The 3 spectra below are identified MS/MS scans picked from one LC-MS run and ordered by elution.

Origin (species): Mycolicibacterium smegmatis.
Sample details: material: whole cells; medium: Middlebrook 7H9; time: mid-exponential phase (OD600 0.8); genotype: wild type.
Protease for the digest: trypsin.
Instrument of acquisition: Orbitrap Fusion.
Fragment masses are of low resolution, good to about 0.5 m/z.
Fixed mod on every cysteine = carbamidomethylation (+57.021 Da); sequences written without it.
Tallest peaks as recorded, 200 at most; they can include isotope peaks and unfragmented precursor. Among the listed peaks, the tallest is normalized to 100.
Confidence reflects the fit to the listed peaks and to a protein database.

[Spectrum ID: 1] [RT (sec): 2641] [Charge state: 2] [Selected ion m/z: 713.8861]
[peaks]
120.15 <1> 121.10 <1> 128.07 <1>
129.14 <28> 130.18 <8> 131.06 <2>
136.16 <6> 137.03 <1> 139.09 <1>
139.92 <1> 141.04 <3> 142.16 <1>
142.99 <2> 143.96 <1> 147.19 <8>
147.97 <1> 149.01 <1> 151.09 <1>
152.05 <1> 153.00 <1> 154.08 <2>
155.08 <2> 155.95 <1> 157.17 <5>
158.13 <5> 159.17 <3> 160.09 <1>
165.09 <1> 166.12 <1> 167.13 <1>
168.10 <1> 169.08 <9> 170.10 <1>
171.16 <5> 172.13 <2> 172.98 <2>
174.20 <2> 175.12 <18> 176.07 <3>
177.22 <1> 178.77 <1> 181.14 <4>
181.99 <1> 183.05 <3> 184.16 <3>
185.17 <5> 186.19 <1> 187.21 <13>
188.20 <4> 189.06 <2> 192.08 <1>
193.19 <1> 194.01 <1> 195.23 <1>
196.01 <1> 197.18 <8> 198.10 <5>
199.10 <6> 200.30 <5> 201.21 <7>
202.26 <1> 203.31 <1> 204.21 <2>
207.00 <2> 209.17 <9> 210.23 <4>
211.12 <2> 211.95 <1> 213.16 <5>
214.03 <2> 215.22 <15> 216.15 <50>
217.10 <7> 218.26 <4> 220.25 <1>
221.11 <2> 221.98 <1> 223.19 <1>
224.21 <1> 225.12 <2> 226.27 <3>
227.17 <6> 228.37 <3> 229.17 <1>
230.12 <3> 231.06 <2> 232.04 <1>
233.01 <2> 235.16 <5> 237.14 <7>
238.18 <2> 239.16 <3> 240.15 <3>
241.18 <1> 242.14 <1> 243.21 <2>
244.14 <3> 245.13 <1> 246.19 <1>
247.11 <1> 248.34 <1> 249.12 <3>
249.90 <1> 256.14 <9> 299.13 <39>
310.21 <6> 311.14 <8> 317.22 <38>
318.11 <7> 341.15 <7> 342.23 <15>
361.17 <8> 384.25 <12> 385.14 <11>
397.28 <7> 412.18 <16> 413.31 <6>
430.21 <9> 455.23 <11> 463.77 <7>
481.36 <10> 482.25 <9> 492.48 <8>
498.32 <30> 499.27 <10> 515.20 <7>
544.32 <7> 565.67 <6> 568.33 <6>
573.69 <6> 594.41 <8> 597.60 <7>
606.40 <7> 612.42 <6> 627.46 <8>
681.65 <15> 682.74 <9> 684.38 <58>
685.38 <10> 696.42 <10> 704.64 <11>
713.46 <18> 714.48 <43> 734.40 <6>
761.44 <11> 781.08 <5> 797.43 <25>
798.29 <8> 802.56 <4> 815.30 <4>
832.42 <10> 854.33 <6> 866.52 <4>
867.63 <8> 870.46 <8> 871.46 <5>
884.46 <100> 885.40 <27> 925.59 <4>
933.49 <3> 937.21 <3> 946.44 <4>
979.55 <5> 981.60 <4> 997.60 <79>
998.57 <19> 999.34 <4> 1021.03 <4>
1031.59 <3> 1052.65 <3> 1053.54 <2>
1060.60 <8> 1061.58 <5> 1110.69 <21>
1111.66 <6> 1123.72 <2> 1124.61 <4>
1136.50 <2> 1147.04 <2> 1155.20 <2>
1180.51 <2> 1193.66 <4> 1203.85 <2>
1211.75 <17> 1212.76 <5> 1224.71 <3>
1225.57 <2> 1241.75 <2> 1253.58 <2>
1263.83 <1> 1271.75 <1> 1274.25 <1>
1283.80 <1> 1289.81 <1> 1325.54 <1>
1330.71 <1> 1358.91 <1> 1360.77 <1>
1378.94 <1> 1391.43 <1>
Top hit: TNTLLSIGEHSVR
Conf.: 99%
Could also be: none close
Interpreted peaks: 157.17 y1-H2O, 175.12 y1, 199.10 b2-NH3, 216.15 b2, 256.14 y2-H2O, 299.13 b3-H2O, 317.22 b3, 361.17 y3, 412.18 b4-H2O, 430.21 b4, 481.36 y4-NH3, 498.32 y4, 499.27 y4 isotope, 612.42 b6-H2O, 684.38 y6, 685.38 y6 isotope, 797.43 y7, 798.29 y7 isotope, 866.52 y8-H2O, 884.46 y8, 885.40 y8 isotope, 979.55 y9-H2O, 997.60 y9, 998.57 y9 isotope, 1110.69 y10, 1111.66 y10 isotope, 1193.66 y11-H2O, 1211.75 y11, 1212.76 y11 isotope, 1224.71 a12

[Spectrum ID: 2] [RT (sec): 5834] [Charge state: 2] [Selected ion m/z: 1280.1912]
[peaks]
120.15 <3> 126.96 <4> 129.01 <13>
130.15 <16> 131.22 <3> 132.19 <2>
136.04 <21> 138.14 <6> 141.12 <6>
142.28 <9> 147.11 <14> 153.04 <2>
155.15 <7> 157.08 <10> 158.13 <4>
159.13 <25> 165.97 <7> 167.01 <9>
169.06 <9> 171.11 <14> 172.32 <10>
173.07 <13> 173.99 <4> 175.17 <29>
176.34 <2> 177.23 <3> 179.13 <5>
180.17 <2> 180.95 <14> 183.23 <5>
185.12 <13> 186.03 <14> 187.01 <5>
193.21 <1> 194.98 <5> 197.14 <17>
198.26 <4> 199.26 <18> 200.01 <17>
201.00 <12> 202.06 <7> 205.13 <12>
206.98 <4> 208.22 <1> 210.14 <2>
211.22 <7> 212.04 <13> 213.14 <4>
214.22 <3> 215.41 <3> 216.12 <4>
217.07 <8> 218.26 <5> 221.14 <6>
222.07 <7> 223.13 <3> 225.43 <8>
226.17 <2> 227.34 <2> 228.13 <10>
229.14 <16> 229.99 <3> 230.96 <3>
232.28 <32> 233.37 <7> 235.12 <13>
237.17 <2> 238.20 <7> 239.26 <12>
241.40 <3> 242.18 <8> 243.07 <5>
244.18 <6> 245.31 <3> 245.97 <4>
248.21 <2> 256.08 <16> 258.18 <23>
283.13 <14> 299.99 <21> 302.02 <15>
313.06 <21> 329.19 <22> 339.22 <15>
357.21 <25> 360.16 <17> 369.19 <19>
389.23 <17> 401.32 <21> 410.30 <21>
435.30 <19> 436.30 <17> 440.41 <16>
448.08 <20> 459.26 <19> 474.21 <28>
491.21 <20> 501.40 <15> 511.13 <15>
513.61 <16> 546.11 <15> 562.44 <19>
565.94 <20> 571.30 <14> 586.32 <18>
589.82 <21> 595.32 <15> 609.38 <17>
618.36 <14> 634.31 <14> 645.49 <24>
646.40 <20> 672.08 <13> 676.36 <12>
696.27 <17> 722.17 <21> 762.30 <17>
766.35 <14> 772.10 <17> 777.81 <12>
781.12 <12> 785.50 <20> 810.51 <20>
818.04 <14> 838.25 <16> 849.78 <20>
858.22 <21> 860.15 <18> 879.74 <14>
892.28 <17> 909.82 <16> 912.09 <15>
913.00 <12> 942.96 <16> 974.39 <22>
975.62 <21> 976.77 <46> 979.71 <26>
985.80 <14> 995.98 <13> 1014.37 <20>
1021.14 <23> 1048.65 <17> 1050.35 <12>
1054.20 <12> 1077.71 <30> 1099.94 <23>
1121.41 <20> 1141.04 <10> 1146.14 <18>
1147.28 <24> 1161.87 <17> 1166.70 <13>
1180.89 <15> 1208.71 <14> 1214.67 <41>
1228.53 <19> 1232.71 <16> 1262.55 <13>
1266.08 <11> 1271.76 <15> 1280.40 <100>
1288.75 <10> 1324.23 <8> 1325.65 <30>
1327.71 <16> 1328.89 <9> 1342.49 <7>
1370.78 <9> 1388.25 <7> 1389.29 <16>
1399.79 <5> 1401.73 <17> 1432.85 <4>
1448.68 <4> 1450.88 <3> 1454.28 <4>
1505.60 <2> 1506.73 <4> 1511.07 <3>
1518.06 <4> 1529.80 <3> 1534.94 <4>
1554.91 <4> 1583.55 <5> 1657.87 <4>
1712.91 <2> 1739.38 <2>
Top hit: YGGAVAASGLTGGVALHTTVMPFILR
Conf.: 90%
Could also be: none close
Interpreted peaks: 120.15 F immonium, 157.08 y1-H2O, 175.17 y1, 193.21 a2, 221.14 b2, 401.32 y3, 645.49 y5, 976.77 y8 or y19-H2O++, 985.80 y19++, 1021.14 y20++, 1077.71 y9, 1214.67 y10, 1232.71 b15, 1327.71 y11, 1328.89 y11 isotope, 1554.91 y14, 1712.91 y16

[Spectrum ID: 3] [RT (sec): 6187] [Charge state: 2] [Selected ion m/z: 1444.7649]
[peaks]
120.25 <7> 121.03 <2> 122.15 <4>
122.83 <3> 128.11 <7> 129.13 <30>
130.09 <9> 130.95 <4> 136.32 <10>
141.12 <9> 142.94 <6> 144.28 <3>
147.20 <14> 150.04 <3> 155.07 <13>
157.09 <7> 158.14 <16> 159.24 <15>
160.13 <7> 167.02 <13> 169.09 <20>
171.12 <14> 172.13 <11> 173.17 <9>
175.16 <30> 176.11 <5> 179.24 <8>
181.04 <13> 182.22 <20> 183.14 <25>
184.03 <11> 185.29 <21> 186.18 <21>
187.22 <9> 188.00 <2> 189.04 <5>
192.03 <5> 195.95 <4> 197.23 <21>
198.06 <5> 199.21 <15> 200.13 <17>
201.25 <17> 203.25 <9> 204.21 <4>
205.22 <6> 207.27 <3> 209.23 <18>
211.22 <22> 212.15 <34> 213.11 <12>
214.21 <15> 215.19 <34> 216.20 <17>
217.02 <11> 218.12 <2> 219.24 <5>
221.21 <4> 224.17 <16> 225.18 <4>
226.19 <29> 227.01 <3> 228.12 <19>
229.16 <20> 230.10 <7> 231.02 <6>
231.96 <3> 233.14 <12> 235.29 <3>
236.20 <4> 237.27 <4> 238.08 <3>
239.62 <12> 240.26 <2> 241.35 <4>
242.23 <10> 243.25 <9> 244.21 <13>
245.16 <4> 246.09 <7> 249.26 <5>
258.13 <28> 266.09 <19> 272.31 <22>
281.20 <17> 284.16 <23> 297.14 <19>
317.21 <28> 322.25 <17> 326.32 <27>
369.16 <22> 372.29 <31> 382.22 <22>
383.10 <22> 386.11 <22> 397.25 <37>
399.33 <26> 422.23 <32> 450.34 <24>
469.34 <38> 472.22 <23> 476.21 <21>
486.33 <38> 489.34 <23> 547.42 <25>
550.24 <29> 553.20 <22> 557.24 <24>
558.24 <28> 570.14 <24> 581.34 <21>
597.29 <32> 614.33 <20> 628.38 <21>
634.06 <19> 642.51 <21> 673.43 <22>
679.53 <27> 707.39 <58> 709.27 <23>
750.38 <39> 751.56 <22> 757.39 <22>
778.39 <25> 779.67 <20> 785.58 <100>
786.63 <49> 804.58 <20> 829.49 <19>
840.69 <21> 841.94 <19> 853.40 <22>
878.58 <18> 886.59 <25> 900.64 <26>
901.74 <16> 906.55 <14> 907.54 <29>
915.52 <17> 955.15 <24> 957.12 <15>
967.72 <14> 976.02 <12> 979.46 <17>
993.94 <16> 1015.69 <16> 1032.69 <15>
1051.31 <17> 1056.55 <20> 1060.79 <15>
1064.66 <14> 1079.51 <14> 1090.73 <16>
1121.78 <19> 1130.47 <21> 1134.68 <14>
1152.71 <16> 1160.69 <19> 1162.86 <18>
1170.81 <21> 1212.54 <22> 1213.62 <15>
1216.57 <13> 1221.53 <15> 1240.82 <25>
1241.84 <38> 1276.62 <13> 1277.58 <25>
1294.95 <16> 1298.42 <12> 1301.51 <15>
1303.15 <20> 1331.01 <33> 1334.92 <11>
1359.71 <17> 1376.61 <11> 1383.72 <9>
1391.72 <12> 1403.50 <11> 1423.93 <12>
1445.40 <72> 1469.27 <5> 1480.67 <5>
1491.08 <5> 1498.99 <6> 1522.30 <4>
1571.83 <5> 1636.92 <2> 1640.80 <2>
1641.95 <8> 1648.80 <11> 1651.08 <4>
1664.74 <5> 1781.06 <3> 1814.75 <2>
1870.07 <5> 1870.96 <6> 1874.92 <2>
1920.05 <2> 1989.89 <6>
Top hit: GGDLGGLHAGALASAADVDKVIDGAVAAVAAR
Conf.: 90%
Could also be: none close
Interpreted peaks: 157.09 y1-H2O, 158.14 y1-NH3, 175.16 y1, 212.15 b3-H2O, 229.16 y2-NH3, 230.10 b3, 246.09 y2, 317.21 y3, 372.29 a5, 382.22 b5-H2O, 469.34 y5-H2O, 558.24 y6, 707.39 b8, 750.38 a9, 778.39 b9, 785.58 y9 or y16++, 906.55 b11, 1090.73 b13, 1240.82 y13, 1640.80 y17, 1648.80 b19, 1781.06 y19-H2O, 1870.07 y20, 1870.96 y20 isotope